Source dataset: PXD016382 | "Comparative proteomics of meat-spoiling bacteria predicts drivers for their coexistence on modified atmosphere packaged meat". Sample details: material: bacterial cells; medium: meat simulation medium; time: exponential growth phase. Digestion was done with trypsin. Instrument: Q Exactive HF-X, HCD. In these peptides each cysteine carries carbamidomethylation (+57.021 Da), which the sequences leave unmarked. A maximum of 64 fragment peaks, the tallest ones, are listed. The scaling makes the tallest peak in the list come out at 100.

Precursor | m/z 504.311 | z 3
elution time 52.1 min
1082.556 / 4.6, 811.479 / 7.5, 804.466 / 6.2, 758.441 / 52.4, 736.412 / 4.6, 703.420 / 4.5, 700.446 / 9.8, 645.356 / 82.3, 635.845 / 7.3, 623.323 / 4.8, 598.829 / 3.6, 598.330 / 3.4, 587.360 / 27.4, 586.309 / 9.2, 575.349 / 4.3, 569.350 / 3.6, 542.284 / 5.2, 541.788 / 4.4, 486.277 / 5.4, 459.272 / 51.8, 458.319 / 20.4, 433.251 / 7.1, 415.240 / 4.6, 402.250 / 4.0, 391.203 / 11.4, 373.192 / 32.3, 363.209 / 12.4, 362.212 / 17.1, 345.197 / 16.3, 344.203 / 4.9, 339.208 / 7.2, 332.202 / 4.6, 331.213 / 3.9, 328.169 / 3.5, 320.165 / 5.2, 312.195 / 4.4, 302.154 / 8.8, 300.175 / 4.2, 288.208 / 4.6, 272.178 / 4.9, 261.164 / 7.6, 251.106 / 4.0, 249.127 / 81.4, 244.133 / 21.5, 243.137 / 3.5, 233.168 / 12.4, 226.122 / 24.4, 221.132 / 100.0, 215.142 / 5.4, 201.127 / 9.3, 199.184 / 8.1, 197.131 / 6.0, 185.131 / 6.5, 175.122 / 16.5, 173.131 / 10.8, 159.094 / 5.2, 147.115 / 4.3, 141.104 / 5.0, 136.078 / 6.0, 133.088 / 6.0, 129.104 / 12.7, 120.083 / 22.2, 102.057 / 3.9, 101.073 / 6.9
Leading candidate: LKQALEQIEGIIR, probability 90%
Formula: C67H119N19O20; Calculated monoisotopic mass: 1509.8879 Da; Intensity explained: 12%
Labelled peaks:
- 101.073: immonium Q
- 102.057: immonium E
- 175.122: y(1)
- 288.208: y(2)
- 458.319: y(4)
- 569.350: y(5)-H2O
- 587.360: y(5)
- 700.446: y(6)
- 811.479: b(7)